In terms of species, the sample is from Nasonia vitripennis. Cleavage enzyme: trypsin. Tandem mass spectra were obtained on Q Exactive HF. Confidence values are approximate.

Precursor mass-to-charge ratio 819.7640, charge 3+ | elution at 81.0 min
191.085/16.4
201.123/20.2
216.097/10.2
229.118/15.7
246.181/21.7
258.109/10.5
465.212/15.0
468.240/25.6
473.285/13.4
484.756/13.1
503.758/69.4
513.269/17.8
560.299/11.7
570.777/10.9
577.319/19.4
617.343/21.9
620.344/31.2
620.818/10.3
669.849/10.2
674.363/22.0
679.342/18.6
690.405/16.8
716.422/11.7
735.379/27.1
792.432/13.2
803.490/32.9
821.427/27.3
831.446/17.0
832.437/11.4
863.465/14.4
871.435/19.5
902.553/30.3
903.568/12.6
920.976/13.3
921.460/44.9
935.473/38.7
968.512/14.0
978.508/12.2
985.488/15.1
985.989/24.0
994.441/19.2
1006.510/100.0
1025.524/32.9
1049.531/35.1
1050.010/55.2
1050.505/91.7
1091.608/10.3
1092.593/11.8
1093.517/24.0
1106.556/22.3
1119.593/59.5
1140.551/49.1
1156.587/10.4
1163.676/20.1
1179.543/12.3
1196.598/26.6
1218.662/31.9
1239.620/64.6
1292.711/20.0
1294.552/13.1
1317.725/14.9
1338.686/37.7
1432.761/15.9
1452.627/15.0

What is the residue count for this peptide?
It has 22 residues.

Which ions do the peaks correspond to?
246.181: y2, 716.422: y6, 831.446: y7, 968.512: y8, 484.756: y8^2, 1025.524: y9, 513.269: y9^2, 1140.551: y10, 570.777: y10^2, 1239.620: y11, 1338.686: y12, 669.849: y12^2, 617.343: b5, 674.363: b6, 821.427: b7, 935.473: b8, 468.240: b8^2, 1006.510: b9, 503.758: b9^2, 1119.593: b10, 560.299: b10^2, 1218.662: b11, 1317.725: b12, 1432.761: b13, 871.435: b16^2, 920.976: b17^2, 985.488: b18^2, 1050.010: b19^2, 1106.556: b20^2, 985.989: y18-17^2, 978.508: a9, 201.123: int. VE-28, 229.118: int. VE

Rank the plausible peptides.
RLEAFGFNALVVDGHDVEELVK (near certain)
Probably co-isolated: WGTDEEWDFGLQR (2+, m/z 819.86): 473.285: y4, 735.379: y6, 921.460: y7, 1050.505: y8, 1179.543: y9